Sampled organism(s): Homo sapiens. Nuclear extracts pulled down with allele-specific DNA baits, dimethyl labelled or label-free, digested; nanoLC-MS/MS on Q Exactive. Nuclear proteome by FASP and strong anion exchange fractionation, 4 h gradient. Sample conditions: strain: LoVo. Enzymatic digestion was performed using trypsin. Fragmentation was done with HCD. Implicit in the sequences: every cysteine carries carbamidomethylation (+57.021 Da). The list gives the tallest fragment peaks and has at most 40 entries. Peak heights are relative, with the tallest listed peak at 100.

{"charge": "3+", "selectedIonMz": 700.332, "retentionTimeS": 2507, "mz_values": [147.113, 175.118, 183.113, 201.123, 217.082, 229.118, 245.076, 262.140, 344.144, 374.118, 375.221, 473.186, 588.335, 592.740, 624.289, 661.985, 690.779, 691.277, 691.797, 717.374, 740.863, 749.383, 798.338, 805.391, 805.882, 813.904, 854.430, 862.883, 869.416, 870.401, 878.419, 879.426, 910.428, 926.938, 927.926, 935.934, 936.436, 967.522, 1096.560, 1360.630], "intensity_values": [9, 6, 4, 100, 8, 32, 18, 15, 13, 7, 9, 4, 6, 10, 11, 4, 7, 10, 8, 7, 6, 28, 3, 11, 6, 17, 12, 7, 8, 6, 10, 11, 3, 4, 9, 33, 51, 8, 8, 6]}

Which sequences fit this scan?
DLDEEGSEKELHENVLDK
Confidence: high

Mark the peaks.
y1 at 147.113, a2 at 201.123, int SE at 217.082, b2 at 229.118, int DE at 245.076, y2 at 262.140, b3 at 344.144, int DEE at 374.118, y3 at 375.221, b4 at 473.186, y5 at 588.335, y16³⁺ at 624.289, y17³⁺ at 661.985, b12²⁺ at 691.797, y6 at 717.374, y13-NH3²⁺ at 740.863, y13²⁺ at 749.383, y14-NH3²⁺ at 805.391, y14²⁺ at 813.904, y7 at 854.430, b15²⁺ at 862.883, y15-H2O²⁺ at 869.416, y15²⁺ at 878.419, b16-H2O²⁺ at 910.428, y16-H2O²⁺ at 926.938, y16²⁺ at 935.934, y16²⁺ M+1 at 936.436, y8 at 967.522, y9 at 1096.560